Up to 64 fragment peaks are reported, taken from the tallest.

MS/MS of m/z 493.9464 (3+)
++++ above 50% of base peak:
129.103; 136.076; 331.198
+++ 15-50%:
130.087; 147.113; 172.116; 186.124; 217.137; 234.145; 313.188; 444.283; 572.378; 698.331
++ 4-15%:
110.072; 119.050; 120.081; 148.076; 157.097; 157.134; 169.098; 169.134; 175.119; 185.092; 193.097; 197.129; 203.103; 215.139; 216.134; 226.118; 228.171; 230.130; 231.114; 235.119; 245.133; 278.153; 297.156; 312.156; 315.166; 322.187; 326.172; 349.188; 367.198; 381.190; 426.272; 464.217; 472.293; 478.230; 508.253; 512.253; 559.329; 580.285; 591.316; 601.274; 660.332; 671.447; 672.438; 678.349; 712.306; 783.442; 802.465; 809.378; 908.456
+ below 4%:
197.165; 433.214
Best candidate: YGKELSMVKIPSK, near certain
Molecular formula: C67H114N16O19S; Theoretical neutral mass: 1478.8167 Da; Mass error: +0.5 ppm; Share of listed intensity explained: 63%; Source protein: Acid-sensing ion channel 1 (ASIC1, P78348); Residues: 372-384; Organism: Homo sapiens; Observed mass: 1478.817 Da; Order not fixed by the main ion series: Y1-K3
Fragment matches: y1-H2O (129.103), y1-NH3 (130.087), imm. Y (136.076), y1 (147.113), y3-H2O++ (157.097), int. PS (185.092), int. GK (186.124), a2 (193.097), y2-H2O (216.134), int. VK (228.171), y2 (234.145), int. GKE-H2O (297.156), y3-H2O (313.188), int. GKE (315.166), y3 (331.198), b3 (349.188), y4-H2O (426.272), y4 (444.283), int. MVKI (472.293), b4 (478.230), y5 (572.378), b5 (591.316), b6-H2O (660.332), y6 (671.447), b6 (678.349), b8 (908.456)

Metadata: The sample was prepared from Homo sapiens. Digestion protease: trypsin. The technique used to fragment the peptides was HCD.